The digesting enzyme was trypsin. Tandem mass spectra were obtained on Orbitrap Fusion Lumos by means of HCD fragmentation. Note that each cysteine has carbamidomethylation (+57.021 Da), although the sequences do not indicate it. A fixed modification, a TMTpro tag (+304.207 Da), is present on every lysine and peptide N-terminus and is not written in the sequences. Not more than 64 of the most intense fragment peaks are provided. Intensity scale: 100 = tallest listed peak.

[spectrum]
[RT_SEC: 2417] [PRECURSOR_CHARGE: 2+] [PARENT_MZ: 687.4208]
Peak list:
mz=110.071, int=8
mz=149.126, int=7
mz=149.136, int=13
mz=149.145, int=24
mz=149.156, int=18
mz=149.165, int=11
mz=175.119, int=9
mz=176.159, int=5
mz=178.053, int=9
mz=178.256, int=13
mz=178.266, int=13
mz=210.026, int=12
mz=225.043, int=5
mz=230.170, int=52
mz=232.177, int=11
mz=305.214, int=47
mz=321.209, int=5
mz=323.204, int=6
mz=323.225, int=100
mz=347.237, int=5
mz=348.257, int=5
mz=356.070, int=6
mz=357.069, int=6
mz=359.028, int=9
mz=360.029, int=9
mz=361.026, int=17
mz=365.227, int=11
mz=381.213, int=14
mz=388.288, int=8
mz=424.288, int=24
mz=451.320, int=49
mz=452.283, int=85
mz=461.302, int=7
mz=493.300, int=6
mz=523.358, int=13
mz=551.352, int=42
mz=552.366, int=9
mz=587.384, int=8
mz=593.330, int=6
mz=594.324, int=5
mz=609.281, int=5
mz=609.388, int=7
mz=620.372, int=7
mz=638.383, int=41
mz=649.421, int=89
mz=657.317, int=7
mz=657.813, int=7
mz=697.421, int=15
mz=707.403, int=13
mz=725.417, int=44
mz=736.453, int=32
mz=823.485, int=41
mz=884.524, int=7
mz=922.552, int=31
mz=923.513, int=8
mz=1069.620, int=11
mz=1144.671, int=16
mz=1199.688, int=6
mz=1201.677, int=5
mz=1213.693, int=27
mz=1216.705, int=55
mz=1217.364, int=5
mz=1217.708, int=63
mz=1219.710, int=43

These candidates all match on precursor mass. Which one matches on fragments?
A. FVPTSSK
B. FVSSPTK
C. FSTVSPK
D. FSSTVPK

Answer: B
The counts of b and y ions that match are 6 for A, 11 for B, 4 for C and 4 for D.

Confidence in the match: 0.99
Fragment annotation:
mz,ion
649.421,y3
452.283,b1
451.320,y1
305.214,intact tag
725.417,b4
551.352,b2
823.485,y5
638.383,b3
736.453,y4
922.552,y6
424.288,a1
697.421,a4
523.358,a2
707.403,b4-H2O
552.366,y2
923.513,b6
620.372,b3-H2O